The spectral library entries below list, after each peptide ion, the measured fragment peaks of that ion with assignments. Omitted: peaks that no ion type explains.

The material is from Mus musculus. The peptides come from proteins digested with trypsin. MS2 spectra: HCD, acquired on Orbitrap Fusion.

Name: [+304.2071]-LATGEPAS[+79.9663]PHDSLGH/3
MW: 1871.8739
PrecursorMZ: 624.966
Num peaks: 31
110.071 73 imm H
156.077 100 y1+
187.072 7 internal-GE
195.087 9 y2-H2O+
213.098 27 y2+
305.214 9 intact tag
333.154 11 y6++
381.679 21 y7++
390.304 10 a1+
413.215 8 y4+
416.192 50 y8-H3PO4++
418.299 34 b1+
451.711 6 y9-H3PO4++
489.336 38 b2+
500.235 25 y10-H3PO4++
510.232 6 y5-H2O+
528.241 23 y5+
590.382 22 b3+
592.307 13 parent-H3PO4+++
647.406 41 b4+
665.302 13 y6+
725.366 9 b12-H3PO4++
748.453 30 a5+
762.350 8 y7+
776.448 89 b5+
810.417 6 b14-H3PO4++
831.375 17 y8-H3PO4+
902.410 7 y9-H3PO4+
999.465 23 y10-H3PO4+
1013.558 10 b8-H3PO4+
1185.529 8 y12-H3PO4+
Estimated confidence: high

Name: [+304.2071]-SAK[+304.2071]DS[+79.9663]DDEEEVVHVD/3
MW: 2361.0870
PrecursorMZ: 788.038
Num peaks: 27
110.071 100 imm H
209.140 17 internal-VH-CO
237.135 36 internal-VH
336.204 7 internal-VVH
370.172 34 y3+
392.247 4 b1+
448.298 5 b3++
463.281 3 b2+
469.241 5 y4+
505.809 12 b4++
540.321 5 b5-H3PO4++
597.834 4 b6-H3PO4++
646.823 5 b6++
655.348 9 b7-H3PO4++
704.336 10 b7++
719.871 6 b8-H3PO4++
755.377 10 parent-H3PO4+++
768.862 5 b8++
769.361 6 b8++ iso1
784.391 14 b9-H3PO4++
833.380 11 b9++
848.912 45 b10-H3PO4++
888.894 3 b10-H2O++
897.898 34 b10++
898.444 32 b11-H3PO4++
947.436 24 b11++
996.968 10 b12++
Estimated confidence: high

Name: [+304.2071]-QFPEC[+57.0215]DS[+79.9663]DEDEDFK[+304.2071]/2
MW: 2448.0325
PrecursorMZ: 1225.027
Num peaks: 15
305.214 48 intact tag
405.280 23 a1+
433.272 100 b1+
451.320 61 y1+
552.347 39 a2+
580.343 95 b2+
598.392 51 y2+
677.393 17 b3+
713.420 27 y3+
1081.489 19 b6+
1086.522 30 y6+
1176.039 77 parent-H3PO4++
1265.529 19 b8-H3PO4+
1492.549 21 b9+
1771.725 35 y12-H3PO4+
Estimated confidence: high

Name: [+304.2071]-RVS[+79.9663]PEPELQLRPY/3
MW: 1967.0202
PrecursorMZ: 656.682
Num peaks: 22
227.103 8 internal-PE
231.162 18 b1++
279.134 12 y2+
305.216 5 intact tag
315.207 99 b3-H3PO4++
364.195 10 b3++
428.254 24 b5-H3PO4++
477.243 17 b5++
508.282 10 y8++
541.305 6 b7-H3PO4++
597.844 4 b8-H3PO4++
624.022 100 parent-H3PO4+++
629.407 7 b3-H3PO4+
661.872 5 b9-H3PO4++
676.381 5 y5+
718.412 6 b10-H3PO4++
737.432 5 internal-PELQLR
789.457 12 y6+
1015.558 61 y8+
1126.594 5 y9-H2O+
1241.655 36 y10+
1310.676 4 y11-H3PO4+
Estimated confidence: high